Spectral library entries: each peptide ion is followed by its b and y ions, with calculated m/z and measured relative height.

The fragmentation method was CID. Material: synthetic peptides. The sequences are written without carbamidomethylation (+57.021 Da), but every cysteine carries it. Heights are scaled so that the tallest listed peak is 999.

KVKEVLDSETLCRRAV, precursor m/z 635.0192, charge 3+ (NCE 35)
838.443 | 999 <y(14)^2>
887.978 | 626 <y(15)^2>
774.396 | 424 <y(13)^2>
774.440 | 424 <y(6)>
546.285 | 295 <y(9)^2>
709.875 | 149 <y(12)^2>
660.340 | 116 <y(11)^2>
812.488 | 98 <b(7)>
438.248 | 89 <y(7)^2>
603.798 | 75 <y(10)^2>
584.377 | 55 <b(5)>
893.486 | 39 <b(15)^2>
661.356 | 32 <y(5)>
228.171 | 26 <b(2)>
1091.563 | 22 <y(9)>
356.266 | 18 <b(3)>
1028.562 | 18 <b(9)>
779.917 | 15 <b(13)^2>
701.866 | 14 <b(12)^2>
485.308 | 13 <b(4)>
697.461 | 12 <b(6)>
345.224 | 11 <y(3)>
450.263 | 11 <b(8)^2>
565.309 | 11 <b(10)^2>
875.488 | 7 <y(7)>
857.967 | 6 <b(14)^2>
331.182 | 5 <y(5)^2>
899.520 | 4 <b(8)>
501.326 | 3 <y(4)>
1004.531 | 2 <y(8)>
189.123 | 2 <y(2)>
243.158 | 2 <b(4)^2>
349.234 | 2 <b(6)^2>
251.166 | 2 <y(4)^2>
1129.610 | 2 <b(10)>

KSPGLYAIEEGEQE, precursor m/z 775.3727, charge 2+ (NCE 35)
830.477 | 999 <b(8)>
701.846 | 920 <b(13)^2>
720.268 | 602 <y(6)>
1274.626 | 421 <b(12)>
959.520 | 418 <b(9)>
646.356 | 404 <b(6)>
1067.453 | 350 <y(9)>
1334.611 | 338 <y(12)>
1088.562 | 323 <b(10)>
717.393 | 310 <b(7)>
904.389 | 270 <y(8)>
833.352 | 256 <y(7)>
483.293 | 219 <b(5)>
591.226 | 191 <y(5)>
573.295 | 135 <b(11)^2>
637.817 | 119 <b(12)^2>
276.119 | 116 <y(2)>
1145.584 | 95 <b(11)>
462.183 | 81 <y(4)>
370.208 | 19 <b(4)>
1402.685 | 18 <b(13)>
405.162 | 17 <y(3)>
1180.537 | 16 <y(10)>
1421.643 | 9 <y(13)>
480.263 | 2 <b(9)^2>
1237.558 | 2 <y(11)>
359.200 | 1 <b(7)^2>

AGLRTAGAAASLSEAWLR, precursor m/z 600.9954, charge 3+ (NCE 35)
761.394 | 999 <y(6)>
813.934 | 879 <b(17)^2>
664.352 | 831 <b(15)^2>
474.282 | 693 <y(3)>
757.392 | 548 <b(16)^2>
564.312 | 525 <b(13)^2>
545.319 | 432 <y(4)>
674.362 | 390 <y(5)>
520.796 | 323 <b(12)^2>
288.203 | 281 <y(2)>
420.738 | 275 <b(10)^2>
464.254 | 273 <b(11)^2>
628.833 | 250 <b(14)^2>
961.510 | 123 <y(8)>
769.432 | 119 <b(9)>
385.219 | 96 <b(9)^2>
175.119 | 95 <y(1)>
437.743 | 87 <y(7)^2>
874.478 | 87 <y(7)>
481.259 | 83 <y(8)^2>
698.394 | 83 <b(8)>
927.501 | 63 <b(11)>
840.469 | 62 <b(10)>
780.418 | 61 <y(15)^2>
552.296 | 53 <y(10)^2>
570.336 | 45 <b(6)>
499.299 | 42 <b(5)>
587.814 | 37 <y(11)^2>
381.201 | 32 <y(6)^2>
616.325 | 31 <y(12)^2>
398.251 | 30 <b(4)>
1040.585 | 27 <b(12)>
349.701 | 27 <b(8)^2>
627.357 | 25 <b(7)>
1032.547 | 22 <y(9)>
651.844 | 21 <y(13)^2>
314.182 | 21 <b(7)^2>
702.367 | 15 <y(14)^2>
1103.584 | 14 <y(10)>
242.150 | 9 <b(3)>
865.471 | 8 <y(17)^2>
1256.659 | 4 <b(14)>
273.163 | 3 <y(4)^2>
1127.617 | 3 <b(13)>
1327.696 | 2 <b(15)>

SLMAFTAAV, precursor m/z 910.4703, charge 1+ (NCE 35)
793.391 | 999 <b(8)>
722.354 | 443 <b(7)>
651.317 | 108 <b(6)>
550.269 | 75 <b(5)>
508.277 | 36 <y(5)>
579.314 | 32 <y(6)>
710.354 | 26 <y(7)>
403.201 | 16 <b(4)>
823.438 | 9 <y(8)>
361.208 | 6 <y(4)>
332.164 | 3 <b(3)>
260.160 | 1 <y(3)>

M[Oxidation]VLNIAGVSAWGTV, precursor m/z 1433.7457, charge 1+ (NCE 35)
1158.598 | 999 <b(11)>
814.449 | 388 <b(8)>
1316.667 | 387 <b(13)>
1215.619 | 290 <b(12)>
972.518 | 277 <b(10)>
847.431 | 164 <y(9)>
901.481 | 123 <b(9)>
776.394 | 117 <y(8)>
1187.642 | 94 <y(12)>
1074.558 | 76 <y(11)>
960.515 | 54 <y(10)>
658.359 | 46 <b(6)>
587.322 | 43 <b(5)>
715.381 | 40 <b(7)>
719.372 | 33 <y(7)>
620.304 | 23 <y(6)>
462.235 | 21 <y(4)>
1286.710 | 17 <y(13)>
533.272 | 15 <y(5)>
474.238 | 15 <b(4)>

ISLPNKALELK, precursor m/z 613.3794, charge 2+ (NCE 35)
912.551 | 999 <y(8)>
456.779 | 622 <y(8)^2>
966.562 | 517 <b(9)>
513.321 | 409 <y(9)^2>
260.197 | 297 <y(2)>
556.837 | 244 <y(10)^2>
1079.646 | 140 <b(10)>
653.398 | 128 <b(6)>
573.361 | 78 <y(5)>
1025.635 | 74 <y(9)>
837.519 | 61 <b(8)>
815.499 | 51 <y(7)>
525.303 | 39 <b(5)>
502.324 | 38 <y(4)>
701.456 | 36 <y(6)>
724.435 | 36 <b(7)>
389.239 | 35 <y(3)>
1112.667 | 30 <y(10)>
201.123 | 29 <b(2)>
483.785 | 20 <b(9)^2>
540.327 | 19 <b(10)^2>
411.260 | 11 <b(4)>
314.207 | 10 <b(3)>
408.253 | 7 <y(7)^2>
351.231 | 4 <y(6)^2>
327.203 | 3 <b(6)^2>
419.263 | 2 <b(8)^2>

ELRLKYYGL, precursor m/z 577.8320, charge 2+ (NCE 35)
513.311 | 999 <y(8)^2>
640.414 | 364 <b(5)>
803.477 | 256 <b(6)>
483.774 | 227 <b(7)^2>
512.285 | 195 <b(8)^2>
512.319 | 195 <b(4)>
352.187 | 101 <y(3)>
399.235 | 92 <b(3)>
966.541 | 74 <b(7)>
515.250 | 64 <y(4)>
402.242 | 63 <b(6)^2>
756.429 | 47 <y(6)>
456.769 | 46 <y(7)^2>
643.345 | 41 <y(5)>
189.123 | 33 <y(2)>
912.530 | 30 <y(7)>
1023.562 | 14 <b(8)>
243.134 | 5 <b(2)>
320.711 | 3 <b(5)^2>
1025.614 | 2 <y(8)>
322.176 | 1 <y(5)^2>
256.663 | 1 <b(4)^2>

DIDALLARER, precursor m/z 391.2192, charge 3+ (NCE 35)
472.270 | 999 <y(8)^2>
229.118 | 97 <b(2)>
414.756 | 48 <y(7)^2>
415.182 | 23 <b(4)>
379.238 | 19 <y(6)^2>
322.696 | 15 <y(5)^2>
344.145 | 9 <b(3)>
175.119 | 6 <y(1)>
266.154 | 5 <y(4)^2>
528.266 | 4 <b(5)>
460.263 | 2 <y(3)>
304.162 | 2 <y(2)>
641.350 | 1 <b(6)>
531.300 | 1 <y(4)>
499.269 | 1 <b(9)^2>
644.384 | 1 <y(5)>
712.388 | 1 <b(7)>
152.584 | 1 <y(2)^2>
757.468 | 1 <y(6)>
828.505 | 1 <y(7)>

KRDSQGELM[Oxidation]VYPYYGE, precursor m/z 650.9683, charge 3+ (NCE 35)
902.422 | 999 <b(15)^2>
873.911 | 885 <b(14)^2>
792.380 | 829 <b(13)^2>
580.790 | 162 <b(10)^2>
628.261 | 150 <y(5)>
662.322 | 139 <b(11)^2>
368.145 | 102 <y(3)>
205.082 | 73 <y(2)>
791.325 | 61 <y(6)>
911.901 | 53 <y(15)^2>
531.209 | 26 <y(4)>
531.256 | 26 <b(9)^2>
615.321 | 22 <b(5)>
801.385 | 19 <b(7)>
890.393 | 18 <y(7)>
457.738 | 18 <b(8)^2>
710.848 | 12 <b(12)^2>
401.196 | 11 <b(7)^2>
914.469 | 8 <b(8)>
400.230 | 6 <b(3)>
487.262 | 6 <b(4)>
336.675 | 5 <b(6)^2>
285.203 | 5 <b(2)>
1037.428 | 5 <y(8)>
672.342 | 4 <b(6)>
308.164 | 4 <b(5)^2>
244.135 | 4 <b(4)^2>
1150.513 | 3 <y(9)>
1061.504 | 3 <b(9)>
1160.573 | 1 <b(10)>
1336.577 | 1 <y(11)>

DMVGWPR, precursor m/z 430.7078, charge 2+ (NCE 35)
515.273 | 999 <y(4)>
614.341 | 768 <y(5)>
247.075 | 556 <b(2)>
346.143 | 466 <b(3)>
272.172 | 283 <y(2)>
589.244 | 175 <b(5)>
458.251 | 153 <y(3)>
403.165 | 149 <b(4)>
307.674 | 76 <y(5)^2>
373.194 | 14 <y(6)^2>
175.119 | 12 <y(1)>
686.297 | 6 <b(6)>
258.140 | 2 <y(4)^2>
745.381 | 1 <y(6)>

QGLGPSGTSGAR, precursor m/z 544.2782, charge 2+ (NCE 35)
789.385 | 999 <y(9)>
732.363 | 880 <y(8)>
366.685 | 641 <y(8)^2>
395.196 | 480 <y(9)^2>
390.210 | 382 <y(4)>
299.171 | 364 <b(3)>
451.738 | 298 <y(10)^2>
491.257 | 239 <y(5)>
635.311 | 223 <y(7)>
548.279 | 167 <y(6)>
303.178 | 166 <y(3)>
902.469 | 150 <y(10)>
356.193 | 141 <b(4)>
480.249 | 67 <y(11)^2>
175.119 | 62 <y(1)>
186.087 | 61 <b(2)>
959.490 | 46 <y(11)>
246.156 | 41 <y(2)>
453.246 | 28 <b(5)>
913.437 | 25 <b(11)>
785.379 | 20 <b(9)>
698.347 | 11 <b(8)>
597.299 | 10 <b(7)>
274.643 | 7 <y(6)^2>
842.400 | 6 <b(10)>
318.159 | 1 <y(7)^2>
540.278 | 1 <b(6)>

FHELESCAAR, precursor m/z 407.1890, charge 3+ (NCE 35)
317.193 | 999 <y(3)>
282.632 | 761 <y(5)^2>
452.187 | 584 <b(7)^2>
328.656 | 512 <b(5)^2>
372.172 | 468 <b(6)^2>
656.304 | 410 <b(5)>
564.256 | 355 <y(5)>
477.224 | 340 <y(4)>
246.156 | 336 <y(2)>
487.705 | 239 <b(8)^2>
239.116 | 203 <y(4)^2>
527.261 | 142 <b(4)>
743.336 | 72 <b(6)>
175.119 | 69 <y(1)>
285.135 | 68 <b(2)>
347.153 | 41 <y(6)^2>
523.224 | 34 <b(9)^2>
414.177 | 27 <b(3)>
159.100 | 25 <y(3)^2>
264.134 | 14 <b(4)^2>
903.367 | 11 <b(7)>
536.746 | 9 <y(9)^2>
468.216 | 7 <y(8)^2>
693.298 | 3 <y(6)>
143.071 | 3 <b(2)^2>
974.404 | 1 <b(8)>

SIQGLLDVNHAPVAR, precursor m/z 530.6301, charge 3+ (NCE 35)
695.383 | 999 <y(13)^2>
631.354 | 709 <y(12)^2>
546.301 | 189 <y(10)^2>
173.116 | 115 <y(3)^2>
489.759 | 108 <y(9)^2>
201.123 | 94 <b(2)>
329.182 | 74 <b(3)>
432.246 | 45 <y(8)^2>
602.844 | 38 <y(11)^2>
499.287 | 37 <b(5)>
513.314 | 23 <y(5)>
612.372 | 22 <b(6)>
442.277 | 21 <y(4)>
382.712 | 16 <y(7)^2>
386.203 | 13 <b(4)>
574.807 | 13 <b(11)^2>
325.690 | 6 <y(6)^2>
727.398 | 6 <b(7)>
623.333 | 4 <b(12)^2>
672.867 | 4 <b(13)^2>
826.467 | 4 <b(8)>
246.156 | 2 <y(2)>
863.485 | 2 <y(8)>
764.416 | 2 <y(7)>
650.373 | 2 <y(6)>
708.386 | 2 <b(14)^2>
539.288 | 2 <b(10)^2>
345.224 | 1 <y(3)>
221.642 | 1 <y(4)^2>
175.119 | 1 <y(1)>
257.161 | 1 <y(5)^2>
940.510 | 1 <b(9)>
978.512 | 1 <y(9)>
1091.596 | 1 <y(10)>

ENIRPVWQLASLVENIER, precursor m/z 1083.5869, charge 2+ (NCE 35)
1019.066 | 999 <y(17)^2>
1653.896 | 662 <y(14)>
531.289 | 349 <y(4)>
1635.885 | 323 <b(14)>
1992.055 | 225 <b(17)>
1030.553 | 219 <y(9)>
962.044 | 193 <y(16)^2>
513.278 | 192 <b(4)>
1457.775 | 188 <y(12)>
1143.637 | 175 <y(10)>
959.516 | 162 <y(8)>
1506.843 | 144 <b(13)>
1271.695 | 138 <y(11)>
1207.658 | 125 <b(10)>
1023.537 | 108 <b(8)>
759.400 | 90 <y(6)>
1407.774 | 89 <b(12)>
1136.621 | 88 <b(9)>
872.484 | 88 <y(7)>
905.502 | 78 <y(15)^2>
895.478 | 72 <b(7)>
660.331 | 65 <y(5)>
1294.690 | 64 <b(11)>
709.399 | 57 <b(6)>
1749.928 | 46 <b(15)>
1863.012 | 32 <b(16)>
604.333 | 27 <b(10)^2>
1556.843 | 24 <y(13)>
996.531 | 23 <b(17)^2>
647.849 | 23 <b(11)^2>
827.452 | 22 <y(14)^2>
568.814 | 22 <b(9)^2>
417.246 | 20 <y(3)>
357.177 | 19 <b(3)>
875.468 | 19 <b(15)^2>
932.010 | 18 <b(16)^2>
753.925 | 16 <b(13)^2>
610.331 | 10 <b(5)>
704.391 | 8 <b(12)^2>
572.322 | 5 <y(10)^2>
729.391 | 3 <y(12)^2>
636.351 | 3 <y(11)^2>
304.162 | 1 <y(2)>
1923.081 | 1 <y(16)>
1809.997 | 1 <y(15)>